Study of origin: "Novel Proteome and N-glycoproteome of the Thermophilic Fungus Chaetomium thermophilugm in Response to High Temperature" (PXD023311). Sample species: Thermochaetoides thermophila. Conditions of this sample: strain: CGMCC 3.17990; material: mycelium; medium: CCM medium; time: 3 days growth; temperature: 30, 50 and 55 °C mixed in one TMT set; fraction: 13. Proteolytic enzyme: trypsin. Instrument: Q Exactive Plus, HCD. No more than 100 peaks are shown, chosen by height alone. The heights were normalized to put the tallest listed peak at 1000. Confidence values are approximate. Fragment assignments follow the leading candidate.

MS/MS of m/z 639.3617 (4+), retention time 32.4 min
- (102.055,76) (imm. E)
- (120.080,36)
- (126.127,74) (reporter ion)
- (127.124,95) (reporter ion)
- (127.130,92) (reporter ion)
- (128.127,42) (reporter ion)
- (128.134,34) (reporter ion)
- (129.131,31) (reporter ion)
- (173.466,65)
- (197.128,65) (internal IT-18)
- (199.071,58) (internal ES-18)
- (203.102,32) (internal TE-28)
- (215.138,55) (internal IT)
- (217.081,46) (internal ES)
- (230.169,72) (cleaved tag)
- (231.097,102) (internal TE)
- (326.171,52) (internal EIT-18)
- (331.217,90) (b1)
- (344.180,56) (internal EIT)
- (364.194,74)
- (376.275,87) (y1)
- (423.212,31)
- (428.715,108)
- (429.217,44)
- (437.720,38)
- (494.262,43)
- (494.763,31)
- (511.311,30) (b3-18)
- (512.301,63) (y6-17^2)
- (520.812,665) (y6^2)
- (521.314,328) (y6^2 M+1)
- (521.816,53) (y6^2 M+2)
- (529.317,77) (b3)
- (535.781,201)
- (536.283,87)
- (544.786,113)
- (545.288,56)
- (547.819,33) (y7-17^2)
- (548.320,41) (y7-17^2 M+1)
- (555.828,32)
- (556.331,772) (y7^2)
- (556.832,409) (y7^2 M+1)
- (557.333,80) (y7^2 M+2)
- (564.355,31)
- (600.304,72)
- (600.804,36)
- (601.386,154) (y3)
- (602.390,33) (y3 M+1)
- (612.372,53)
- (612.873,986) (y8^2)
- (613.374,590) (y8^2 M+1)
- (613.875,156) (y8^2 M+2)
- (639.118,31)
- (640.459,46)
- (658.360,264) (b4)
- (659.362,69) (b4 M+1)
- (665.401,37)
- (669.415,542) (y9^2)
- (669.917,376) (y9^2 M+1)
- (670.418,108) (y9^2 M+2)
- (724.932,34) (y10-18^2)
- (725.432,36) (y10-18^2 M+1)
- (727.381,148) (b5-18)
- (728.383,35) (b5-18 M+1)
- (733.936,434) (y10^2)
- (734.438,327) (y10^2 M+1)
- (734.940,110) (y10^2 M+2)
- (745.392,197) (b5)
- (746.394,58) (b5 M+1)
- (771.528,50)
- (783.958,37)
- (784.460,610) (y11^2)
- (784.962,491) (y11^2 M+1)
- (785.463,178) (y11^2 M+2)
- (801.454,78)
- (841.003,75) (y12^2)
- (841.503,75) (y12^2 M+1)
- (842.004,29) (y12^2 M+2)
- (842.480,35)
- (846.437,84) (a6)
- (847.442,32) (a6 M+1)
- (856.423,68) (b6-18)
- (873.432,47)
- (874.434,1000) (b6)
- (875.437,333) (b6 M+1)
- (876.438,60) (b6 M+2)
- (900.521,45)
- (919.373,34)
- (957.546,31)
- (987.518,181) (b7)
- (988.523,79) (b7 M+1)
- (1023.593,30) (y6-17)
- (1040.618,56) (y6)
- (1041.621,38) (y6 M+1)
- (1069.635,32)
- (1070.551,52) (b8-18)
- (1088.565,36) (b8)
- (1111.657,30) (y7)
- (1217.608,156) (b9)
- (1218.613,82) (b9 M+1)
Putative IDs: {"(+229.16)-TPTESEITEILAPWRPQK(+229.16)": "confident"}
Molecular formula: C110[13C]8H190N26[15N]2O34
Cleavages seen: 13 of 17
Protein: chitinase (CTHT_0017780, G0S2M6)
Neutral mass: 2553.418 Da
Residues the ladder does not order: P2-T3, P13-R15, P16-Q17